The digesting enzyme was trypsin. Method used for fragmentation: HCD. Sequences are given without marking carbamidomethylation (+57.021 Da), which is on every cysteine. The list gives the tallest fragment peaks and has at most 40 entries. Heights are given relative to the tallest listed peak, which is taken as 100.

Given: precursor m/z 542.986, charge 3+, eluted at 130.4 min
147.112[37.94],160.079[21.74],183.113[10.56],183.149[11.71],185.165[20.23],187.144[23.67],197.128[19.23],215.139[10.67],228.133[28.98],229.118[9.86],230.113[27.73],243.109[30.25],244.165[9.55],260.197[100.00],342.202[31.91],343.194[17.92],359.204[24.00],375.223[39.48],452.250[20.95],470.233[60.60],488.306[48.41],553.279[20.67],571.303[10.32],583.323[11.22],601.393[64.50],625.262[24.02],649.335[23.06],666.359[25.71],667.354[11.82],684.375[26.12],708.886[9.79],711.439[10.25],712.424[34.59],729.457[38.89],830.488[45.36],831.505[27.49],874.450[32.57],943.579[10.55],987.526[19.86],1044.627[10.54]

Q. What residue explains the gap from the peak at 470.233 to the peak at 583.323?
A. They sit 113.090 apart, and that matches leucine or isoleucine (L/I) (residue mass 113.084).

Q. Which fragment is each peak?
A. y1 (147.112), y2 (260.197), y3 (375.223), y4 (488.306), y5 (601.393), y6 (729.457), y7 (830.488), y8 (943.579), y9 (1044.627), b2 (228.133), b4 (470.233), b5 (583.323), y6-H2O (711.439), y6-NH3 (712.424), b6-H2O (666.359), internal-IT-CO (187.144), internal-IT-H2O (197.128), internal-IT (215.139), internal-LD (229.118), internal-TQ (230.113), internal-NQ (243.109), internal-LLD (342.202), internal-QIT (343.194)

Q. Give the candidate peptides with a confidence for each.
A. LNNQITLTQLLDIK
Match probability: 0.99

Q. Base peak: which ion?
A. m/z 260.197 is due to y2, that is, the last 2 residues (IK), charge 1+.

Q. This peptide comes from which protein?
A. Response regulator (B9G79_07200, A0A1Z3N7B3, Bdellovibrio bacteriovorus), residues 356 to 369.

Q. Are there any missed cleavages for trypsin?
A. No missed cleavages.

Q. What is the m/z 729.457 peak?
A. The peak at m/z 729.457 comes from y6, that is, the last 6 residues (QLLDIK), charge 1+.